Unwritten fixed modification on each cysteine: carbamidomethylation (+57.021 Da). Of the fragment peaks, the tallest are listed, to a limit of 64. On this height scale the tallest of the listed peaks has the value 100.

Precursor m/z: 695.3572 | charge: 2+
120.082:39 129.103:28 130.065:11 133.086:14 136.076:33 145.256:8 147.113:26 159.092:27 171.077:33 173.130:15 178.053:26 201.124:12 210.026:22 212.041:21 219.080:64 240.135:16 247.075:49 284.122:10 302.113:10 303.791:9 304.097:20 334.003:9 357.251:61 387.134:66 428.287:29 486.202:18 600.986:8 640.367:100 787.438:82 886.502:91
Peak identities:
mz,ion
120.082,imm. F
129.103,y1-H2O
147.113,y1
173.130,TV-CO internal
201.124,TV internal
219.080,a2
247.075,b2
304.097,b3
357.251,y3
387.134,b4-H2O
428.287,y4
486.202,b5-H2O
640.367,y6
787.438,y7
886.502,y8
Candidate: DMGTVVFPDAPLK, 0.99
Chemical formula: C63H100N14O19S; Intensity explained: 73%; Cleavages seen: 8 of 12; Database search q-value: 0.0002; Precursor neutral mass: 1388.700 Da; Stretches of unproven order: D1-M2, T4-V5, P8-D9, P11-L12

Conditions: enzyme=trypsin. Acquisition instrument: Orbitrap Fusion. Fragment m/z values are singly charged equivalents where a charge could be assigned, and as recorded otherwise.